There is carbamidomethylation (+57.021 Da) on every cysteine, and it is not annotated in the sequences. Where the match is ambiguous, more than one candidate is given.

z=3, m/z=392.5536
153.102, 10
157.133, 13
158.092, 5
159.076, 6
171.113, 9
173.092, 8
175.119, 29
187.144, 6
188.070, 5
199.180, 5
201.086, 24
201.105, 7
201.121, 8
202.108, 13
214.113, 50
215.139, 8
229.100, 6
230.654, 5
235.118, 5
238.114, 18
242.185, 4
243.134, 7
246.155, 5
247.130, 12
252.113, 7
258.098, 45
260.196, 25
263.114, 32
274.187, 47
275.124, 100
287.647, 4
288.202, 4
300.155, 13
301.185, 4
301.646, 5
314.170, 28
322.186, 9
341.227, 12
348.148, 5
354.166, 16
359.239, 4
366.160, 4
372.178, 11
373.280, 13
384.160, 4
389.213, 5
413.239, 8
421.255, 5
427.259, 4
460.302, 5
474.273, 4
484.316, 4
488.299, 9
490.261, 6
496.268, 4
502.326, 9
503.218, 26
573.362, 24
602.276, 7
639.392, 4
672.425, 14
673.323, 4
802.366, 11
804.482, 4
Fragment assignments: 175.119 = y1 +R, 274.187 = y2 +V, 389.213 = y3 +D, 490.261 = y4 +T, 496.268 = y8++, 341.227 = b3 +AIR, 488.299 = b4 +F, 158.092 = y1-NH3, 287.647 = y5-NH3++, 157.133 = a2, 460.302 = a4
Ranking:
* AIRFPTTDVR (90%)
Elemental formula: C52H86N16O15
Explained intensity: 17%
Bonds covered: 7 of 9
Protein: DNA gyrase subunit A (gyrA, Q5LRS4)
Location: 712-721
Taxon: Ruegeria pomeroyi
Precursor neutral mass: 1174.639 Da
Order taken from the database: A1-I2, P5-T6
Likely also present: HHPMVAELLK (3+, m/z 392.22): 260.196 = y2, 275.124 = b2, 372.178 = b3, 373.280 = y3, 502.326 = y4, 503.218 = b4, 573.362 = y5, 672.425 = y6, 673.323 = b6, 802.366 = b7

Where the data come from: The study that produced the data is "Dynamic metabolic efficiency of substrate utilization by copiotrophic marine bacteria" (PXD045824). Species listed for the study: Alteromonas macleodii and Ruegeria pomeroyi DSS-3. Conditions of this sample: strain: DSS-3; material: cells; medium: acetate. The proteins underwent trypsin digestion. Instrument used: Orbitrap Fusion.